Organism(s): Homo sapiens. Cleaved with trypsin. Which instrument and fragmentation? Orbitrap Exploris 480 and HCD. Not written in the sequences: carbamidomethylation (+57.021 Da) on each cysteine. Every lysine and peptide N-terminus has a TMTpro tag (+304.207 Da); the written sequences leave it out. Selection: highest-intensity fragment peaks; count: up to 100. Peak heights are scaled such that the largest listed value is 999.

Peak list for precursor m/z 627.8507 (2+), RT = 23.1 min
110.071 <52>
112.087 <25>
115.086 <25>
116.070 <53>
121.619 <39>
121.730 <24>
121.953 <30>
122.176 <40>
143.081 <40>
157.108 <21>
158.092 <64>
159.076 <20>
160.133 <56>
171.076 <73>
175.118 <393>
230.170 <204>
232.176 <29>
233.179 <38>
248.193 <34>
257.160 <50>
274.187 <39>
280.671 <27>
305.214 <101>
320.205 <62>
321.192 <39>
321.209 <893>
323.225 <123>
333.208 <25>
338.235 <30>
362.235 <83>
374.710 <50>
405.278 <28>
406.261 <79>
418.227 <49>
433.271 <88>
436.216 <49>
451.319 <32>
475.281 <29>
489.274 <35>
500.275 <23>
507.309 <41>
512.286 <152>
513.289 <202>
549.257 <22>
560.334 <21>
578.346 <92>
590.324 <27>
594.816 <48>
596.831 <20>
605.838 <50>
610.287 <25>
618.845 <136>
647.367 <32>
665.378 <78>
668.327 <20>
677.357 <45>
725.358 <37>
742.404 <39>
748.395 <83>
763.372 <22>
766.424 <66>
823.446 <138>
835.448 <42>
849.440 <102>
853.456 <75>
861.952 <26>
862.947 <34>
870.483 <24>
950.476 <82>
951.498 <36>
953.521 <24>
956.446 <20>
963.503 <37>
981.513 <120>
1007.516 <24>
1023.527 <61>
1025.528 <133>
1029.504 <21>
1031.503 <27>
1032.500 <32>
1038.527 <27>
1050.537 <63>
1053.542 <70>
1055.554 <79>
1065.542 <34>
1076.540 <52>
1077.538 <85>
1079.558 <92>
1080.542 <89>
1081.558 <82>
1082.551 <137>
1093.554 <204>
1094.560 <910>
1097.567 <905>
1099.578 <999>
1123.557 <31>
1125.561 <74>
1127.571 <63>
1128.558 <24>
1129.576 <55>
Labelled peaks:
* 175.12 = y1
* 274.19 = y2
* 489.27 = y4
* 590.32 = y5
* 677.36 = y6
* 748.40 = y7
* 849.44 = y8
* 406.26 = b1
* 507.31 = b2
* 578.35 = b3
* 665.38 = b4
* 766.42 = b5
* 853.46 = b6
* 981.51 = b7
* 157.11 = y1-H2O
* 158.09 = y1-NH3
* 257.16 = y2-NH3
* 560.33 = b3-H2O
* 647.37 = b4-H2O
* 835.45 = b6-H2O
* 963.50 = b7-H2O
* 953.52 = a7
* 618.85 = prec-H2O^2
* 112.09 = immonium R-NH3
* 305.21 = whole tag
Proposed sequence: TTASTSQVR [firm, 99%]
Share of listed intensity explained: 19%; Bond coverage: 8 of 8; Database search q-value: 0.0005; Protein match: Ferritin heavy chain (FTH1, P02794); Protein's organism: Homo sapiens